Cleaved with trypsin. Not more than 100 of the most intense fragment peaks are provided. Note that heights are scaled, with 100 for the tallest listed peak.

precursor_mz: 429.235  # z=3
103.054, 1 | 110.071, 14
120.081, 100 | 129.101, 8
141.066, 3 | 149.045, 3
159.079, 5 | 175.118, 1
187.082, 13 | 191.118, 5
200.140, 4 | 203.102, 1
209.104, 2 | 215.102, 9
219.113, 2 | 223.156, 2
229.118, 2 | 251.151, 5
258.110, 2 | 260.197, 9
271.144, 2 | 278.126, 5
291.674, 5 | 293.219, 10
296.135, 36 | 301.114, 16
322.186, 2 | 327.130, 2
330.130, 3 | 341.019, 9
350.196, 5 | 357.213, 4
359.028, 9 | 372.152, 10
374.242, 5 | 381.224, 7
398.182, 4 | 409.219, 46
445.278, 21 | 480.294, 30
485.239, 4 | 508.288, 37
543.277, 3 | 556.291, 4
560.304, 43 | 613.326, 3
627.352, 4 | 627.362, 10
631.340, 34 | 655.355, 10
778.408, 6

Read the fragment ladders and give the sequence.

From precursor m/z 429.235 and charge 3+, the neutral mass comes to 1284.683 Da.

From the C-terminus, the y series, with water plus one proton (19.018) as its origin:
y2 260.197: +241.179 = tentatively K + L/I, order unknown
y3 374.242: +114.045 = N
y4 445.278: +71.036 = A
y5 560.304: +115.026 = D
y6 631.340: +71.036 = A
y7 778.408: +147.068 = F
Difference between MH+ and the last y ion: 507.28 = a gap (residues unknown)

b ladder (N-terminus first), start = proton (1.007):
b2 159.079: +158.072 = tentatively A + S, or G + T, order unknown
b3 296.135: +137.056 = H
b4 409.219: +113.084 = L/I
b5 508.288: +99.069 = V
b6 655.355: +147.067 = F

From these steps alone: <gap 158.072>HLVFADAN<gap 241.179>. Any L could be I.

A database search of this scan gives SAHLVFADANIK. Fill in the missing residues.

158.072 Da is SA, whose residues add up to 158.069.
241.179 Da is IK, whose residues add up to 241.179.
The peptide's calculated mass is 1284.683 Da.

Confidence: firm, 99%
Peak identities:
260.20	y2
374.24	y3
445.28	y4
560.30	y5
631.34	y6
778.41	y7
159.08	b2
296.14	b3
409.22	b4
508.29	b5
655.36	b6
129.10	y1-H2O
357.21	y3-NH3
543.28	y5-NH3
613.33	y6-H2O
141.07	b2-H2O
278.13	b3-H2O
381.22	a4
480.29	a5
627.36	a6
191.12	internal-FA-CO
209.10	internal-AH
219.11	internal-FA
223.16	internal-HL-CO
251.15	internal-HL
258.11	internal-ADA
301.11	internal-DAN
322.19	internal-AHL
372.15	internal-ADAN
110.07	immonium H
120.08	immonium F